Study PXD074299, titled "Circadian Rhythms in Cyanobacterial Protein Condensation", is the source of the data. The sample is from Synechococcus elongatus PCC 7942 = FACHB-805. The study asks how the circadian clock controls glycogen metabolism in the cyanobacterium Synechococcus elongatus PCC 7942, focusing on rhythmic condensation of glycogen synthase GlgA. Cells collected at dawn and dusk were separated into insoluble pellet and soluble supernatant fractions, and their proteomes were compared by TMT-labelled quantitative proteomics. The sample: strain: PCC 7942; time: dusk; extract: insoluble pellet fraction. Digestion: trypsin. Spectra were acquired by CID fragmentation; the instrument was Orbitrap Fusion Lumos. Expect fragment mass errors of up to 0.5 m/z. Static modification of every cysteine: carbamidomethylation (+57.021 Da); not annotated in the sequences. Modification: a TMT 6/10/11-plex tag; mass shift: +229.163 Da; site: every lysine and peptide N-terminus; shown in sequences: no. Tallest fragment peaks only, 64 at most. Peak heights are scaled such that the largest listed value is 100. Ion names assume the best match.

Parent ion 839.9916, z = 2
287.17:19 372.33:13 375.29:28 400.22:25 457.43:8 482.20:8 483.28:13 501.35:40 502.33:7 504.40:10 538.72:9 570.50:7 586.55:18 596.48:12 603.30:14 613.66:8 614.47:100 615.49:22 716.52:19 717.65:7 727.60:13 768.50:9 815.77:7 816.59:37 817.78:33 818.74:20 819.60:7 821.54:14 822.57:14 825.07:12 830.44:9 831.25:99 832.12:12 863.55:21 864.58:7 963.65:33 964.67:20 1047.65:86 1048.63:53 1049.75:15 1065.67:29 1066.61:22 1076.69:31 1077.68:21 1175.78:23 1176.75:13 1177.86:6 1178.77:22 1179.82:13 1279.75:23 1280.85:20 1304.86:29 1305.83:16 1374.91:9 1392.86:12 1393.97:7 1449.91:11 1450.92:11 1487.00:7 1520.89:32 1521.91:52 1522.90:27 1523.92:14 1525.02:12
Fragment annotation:
287.17,b1
372.33,a2
375.29,y3
400.22,b2
483.28,b3-H2O
501.35,b3
502.33,b3 M+1
504.40,y4
586.55,a4
596.48,b4-H2O
603.30,y5
614.47,b4
615.49,b4 M+1
716.52,y6
717.65,y6 M+1
816.59,b5
831.25,p-H2O++
863.55,y7
864.58,y7 M+1
963.65,b6
964.67,b6 M+1
1065.67,y8
1066.61,y8 M+1
1076.69,b7
1077.68,b7 M+1
1175.78,b8
1176.75,b8 M+1
1178.77,y9
1179.82,y9 M+1
1279.75,y10
1280.85,y10 M+1
1304.86,b9
1305.83,b9 M+1
1392.86,y11
1393.97,y11 M+1
1487.00,b11-H2O
Ranking:
1. GLTLW[Oxidation]FLVESIR [90%]
Mods: oxidation on W5
Formula: C77[13C]4H128N17[15N]O20
Theoretical neutral mass: 1677.9657 Da
Matched intensity: 62%
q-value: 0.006
Measured neutral mass: 1677.969 Da
Residues whose order the peaks leave open: S10-R12